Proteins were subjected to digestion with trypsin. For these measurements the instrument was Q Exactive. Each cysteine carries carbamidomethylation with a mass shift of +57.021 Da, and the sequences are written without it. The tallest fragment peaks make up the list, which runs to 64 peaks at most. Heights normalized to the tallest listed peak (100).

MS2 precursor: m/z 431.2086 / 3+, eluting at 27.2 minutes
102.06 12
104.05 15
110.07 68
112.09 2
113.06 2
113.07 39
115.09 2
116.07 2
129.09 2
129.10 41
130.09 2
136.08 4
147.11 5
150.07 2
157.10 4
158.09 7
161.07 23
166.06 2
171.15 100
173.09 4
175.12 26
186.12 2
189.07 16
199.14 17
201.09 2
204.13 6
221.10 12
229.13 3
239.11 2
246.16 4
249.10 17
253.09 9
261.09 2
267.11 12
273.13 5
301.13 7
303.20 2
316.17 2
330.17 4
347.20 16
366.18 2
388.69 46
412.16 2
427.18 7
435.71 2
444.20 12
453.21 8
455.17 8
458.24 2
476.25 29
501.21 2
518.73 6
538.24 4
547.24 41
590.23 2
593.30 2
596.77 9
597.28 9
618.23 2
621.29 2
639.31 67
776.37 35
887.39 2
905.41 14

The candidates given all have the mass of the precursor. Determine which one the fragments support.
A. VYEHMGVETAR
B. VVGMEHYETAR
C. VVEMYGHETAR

Option B. Matched b and y fragment ions: 5 for A, 13 for B and 7 for C.

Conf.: 99%
Ions assigned: 175.12 (y1), 246.16 (y2), 347.20 (y3), 476.25 (y4), 639.31 (y5), 776.37 (y6), 388.69 (y6++), 905.41 (y7), 453.21 (y7++), 518.73 (y8++), 547.24 (y9++), 596.77 (y10++), 199.14 (b2), 158.09 (y1-NH3), 229.13 (y2-NH3), 330.17 (y3-NH3), 458.24 (y4-H2O), 621.29 (y5-H2O), 887.39 (y7-H2O), 444.20 (y7-H2O++), 538.24 (y9-H2O++), 171.15 (a2), 129.10 (internal VG-CO), 157.10 (internal VG), 161.07 (internal GM-CO), 173.09 (internal TA), 189.07 (internal GM), 239.11 (internal EH-CO), 249.10 (internal EH-H2O), 261.09 (internal ME), 267.11 (internal EH), 273.13 (internal HY-CO), 301.13 (internal HY), 455.17 (internal GMEH), 102.06 (Imm-E), 104.05 (Imm-M), 110.07 (Imm-H), 112.09 (Imm-R-NH3), 136.08 (Imm-Y), 597.28 (y10++ isotope)